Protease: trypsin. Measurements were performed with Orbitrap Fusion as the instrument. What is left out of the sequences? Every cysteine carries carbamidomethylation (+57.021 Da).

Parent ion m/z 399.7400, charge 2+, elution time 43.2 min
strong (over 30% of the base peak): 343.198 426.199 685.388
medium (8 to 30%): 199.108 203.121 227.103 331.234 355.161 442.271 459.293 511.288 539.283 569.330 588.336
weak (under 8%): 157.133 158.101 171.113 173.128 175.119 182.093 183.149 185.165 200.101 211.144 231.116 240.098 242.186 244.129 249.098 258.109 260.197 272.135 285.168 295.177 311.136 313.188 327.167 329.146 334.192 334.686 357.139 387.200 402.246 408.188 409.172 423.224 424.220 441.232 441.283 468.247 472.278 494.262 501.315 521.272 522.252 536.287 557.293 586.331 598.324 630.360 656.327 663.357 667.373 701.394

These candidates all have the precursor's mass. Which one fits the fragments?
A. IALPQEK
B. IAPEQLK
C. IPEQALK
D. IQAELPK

C, IPEQALK. Counting the matched b and y ions gives 2 for A, 4 for B, 9 for C and 3 for D.

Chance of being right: 0.99
Peaks accounted for: 183.149 is a(2) | 199.108 is internal PE-CO | 200.101 is internal QA | 211.144 is b(2) | 227.103 is internal PE | 240.098 is internal EQ-H2O | 242.186 is y(2)-H2O | 258.109 is internal EQ | 260.197 is y(2) | 311.136 is internal EQA-H2O | 313.188 is internal QAL | 329.146 is internal EQA | 331.234 is y(3) | 334.192 is y(6)-H2O²⁺ | 334.686 is y(6)-NH3²⁺ | 343.198 is y(6)²⁺ | 355.161 is internal PEQ | 426.199 is internal PEQA | 441.283 is y(4)-H2O | 442.271 is y(4)-NH3 | 459.293 is y(4) | 468.247 is b(4) | 511.288 is a(5) | 521.272 is b(5)-H2O | 522.252 is b(5)-NH3 | 539.283 is b(5) | 588.336 is y(5) | 667.373 is y(6)-H2O | 685.388 is y(6)